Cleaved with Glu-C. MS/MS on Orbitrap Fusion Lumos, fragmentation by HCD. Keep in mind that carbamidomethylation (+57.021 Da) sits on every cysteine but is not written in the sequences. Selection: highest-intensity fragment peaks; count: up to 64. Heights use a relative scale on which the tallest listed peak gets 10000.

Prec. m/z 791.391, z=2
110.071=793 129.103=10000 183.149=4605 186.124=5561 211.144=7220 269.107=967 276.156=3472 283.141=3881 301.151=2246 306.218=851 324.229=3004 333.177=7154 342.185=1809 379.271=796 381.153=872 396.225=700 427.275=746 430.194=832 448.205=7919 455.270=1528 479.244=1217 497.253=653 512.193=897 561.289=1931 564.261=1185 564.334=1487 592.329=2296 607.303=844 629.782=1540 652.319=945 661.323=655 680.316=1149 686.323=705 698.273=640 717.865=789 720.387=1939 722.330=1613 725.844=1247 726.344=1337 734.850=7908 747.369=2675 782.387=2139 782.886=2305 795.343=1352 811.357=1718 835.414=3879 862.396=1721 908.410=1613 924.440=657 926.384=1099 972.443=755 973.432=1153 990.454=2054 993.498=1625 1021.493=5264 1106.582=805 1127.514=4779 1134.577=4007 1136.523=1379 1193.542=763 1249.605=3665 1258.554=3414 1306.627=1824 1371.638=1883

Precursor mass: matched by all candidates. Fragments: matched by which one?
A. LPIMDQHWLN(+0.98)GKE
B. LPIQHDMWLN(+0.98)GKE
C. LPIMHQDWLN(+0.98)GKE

Answer C: LPIMHQDWLN(+0.98)GKE. How many b and y ions match? 21 for A, 18 for B and 25 for C.

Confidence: 99%
Annotated peaks:
mz,ion
110.071,imm. H
183.149,a2
186.124,int GK
211.144,b2
269.107,int MH
276.156,y2
301.151,int N(+0.98)GK
306.218,b3-H2O
324.229,b3
333.177,y3
342.185,int PIM
381.153,int HQD
427.275,a4
430.194,y4-H2O
448.205,y4
455.270,b4
479.244,int PIMH
512.193,int MHQD
561.289,y5
564.261,y9++
564.334,a5
592.329,b5
607.303,int PIMHQ
629.782,y10++
686.323,y11++
717.865,b12++
720.387,b6
722.330,int PIMHQD
725.844,y12-H2O++
726.344,y12-H2O++ M+1
734.850,y12++
747.369,y6
782.387,precursor-H2O++
782.886,precursor-H2O++ M+1
835.414,b7
862.396,y7
972.443,y8-H2O
973.432,y8-NH3
990.454,y8
993.498,a8
1021.493,b8
1106.582,a9
1127.514,y9
1134.577,b9
1249.605,b10
1258.554,y10
1306.627,b11
1371.638,y11